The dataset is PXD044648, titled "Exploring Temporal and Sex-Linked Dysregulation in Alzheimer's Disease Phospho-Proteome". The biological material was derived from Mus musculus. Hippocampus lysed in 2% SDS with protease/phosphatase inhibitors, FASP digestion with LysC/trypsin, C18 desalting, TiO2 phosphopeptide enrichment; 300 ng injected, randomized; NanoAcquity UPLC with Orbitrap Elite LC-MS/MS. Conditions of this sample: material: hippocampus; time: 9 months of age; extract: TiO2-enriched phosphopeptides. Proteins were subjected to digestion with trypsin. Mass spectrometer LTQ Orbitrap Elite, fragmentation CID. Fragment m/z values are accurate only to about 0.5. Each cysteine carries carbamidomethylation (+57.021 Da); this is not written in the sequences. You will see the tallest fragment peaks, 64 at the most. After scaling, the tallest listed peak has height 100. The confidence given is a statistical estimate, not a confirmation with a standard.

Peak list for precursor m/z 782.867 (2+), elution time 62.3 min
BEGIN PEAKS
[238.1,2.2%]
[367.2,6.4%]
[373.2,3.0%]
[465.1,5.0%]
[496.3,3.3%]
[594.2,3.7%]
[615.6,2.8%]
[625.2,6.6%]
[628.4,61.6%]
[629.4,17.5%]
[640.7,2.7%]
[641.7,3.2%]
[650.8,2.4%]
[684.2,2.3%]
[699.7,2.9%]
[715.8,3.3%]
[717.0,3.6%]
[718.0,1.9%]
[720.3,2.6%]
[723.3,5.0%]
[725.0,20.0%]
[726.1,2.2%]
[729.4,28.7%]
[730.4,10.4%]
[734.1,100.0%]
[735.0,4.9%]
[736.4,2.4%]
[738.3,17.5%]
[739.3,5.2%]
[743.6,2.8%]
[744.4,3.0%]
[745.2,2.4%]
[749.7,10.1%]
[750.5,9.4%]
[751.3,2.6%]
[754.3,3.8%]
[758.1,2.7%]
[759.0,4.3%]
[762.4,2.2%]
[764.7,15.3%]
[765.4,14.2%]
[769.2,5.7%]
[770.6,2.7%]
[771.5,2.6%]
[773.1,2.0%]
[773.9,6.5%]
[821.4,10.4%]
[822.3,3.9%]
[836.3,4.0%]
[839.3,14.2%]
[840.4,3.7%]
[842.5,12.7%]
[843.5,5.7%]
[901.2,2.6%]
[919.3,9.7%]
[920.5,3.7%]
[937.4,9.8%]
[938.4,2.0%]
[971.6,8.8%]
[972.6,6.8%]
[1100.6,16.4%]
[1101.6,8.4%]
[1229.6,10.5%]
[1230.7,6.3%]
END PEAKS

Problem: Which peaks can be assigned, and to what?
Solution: {"373.2": "y3", "628.4": "y6", "729.4": "y7", "842.5": "y8", "971.6": "y9", "1100.6": "y10", "1229.6": "y11", "465.1": "b4", "594.2": "b5", "723.3": "b6", "836.3": "b7", "937.4": "b8", "238.1": "b3-H3PO4", "367.2": "b4-H3PO4", "496.3": "b5-H3PO4", "625.2": "b6-H3PO4", "738.3": "b7-H3PO4", "839.3": "b8-H3PO4", "919.3": "b8-H2O", "734.1": "prec-H3PO4++", "773.9": "prec-H2O++", "629.4": "y6 iso1", "730.4": "y7 iso1", "739.3": "b7-H3PO4 iso1", "840.4": "b8-H3PO4 iso1", "843.5": "y8 iso1", "920.5": "b8-H2O iso1", "938.4": "b8 iso1", "972.6": "y9 iso1", "1101.6": "y10 iso1", "1230.7": "y11 iso1"}

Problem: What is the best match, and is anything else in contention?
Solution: S(ph)PAEEELTPSAVVR (0.99)

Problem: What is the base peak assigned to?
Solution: Identity of m/z 734.1: prec-H3PO4++ - the whole peptide after loss of phosphoric acid.

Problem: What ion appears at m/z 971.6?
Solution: That peak, m/z 971.6, is y9: the last 9 residues (ELTPSAVVR), charge 1+.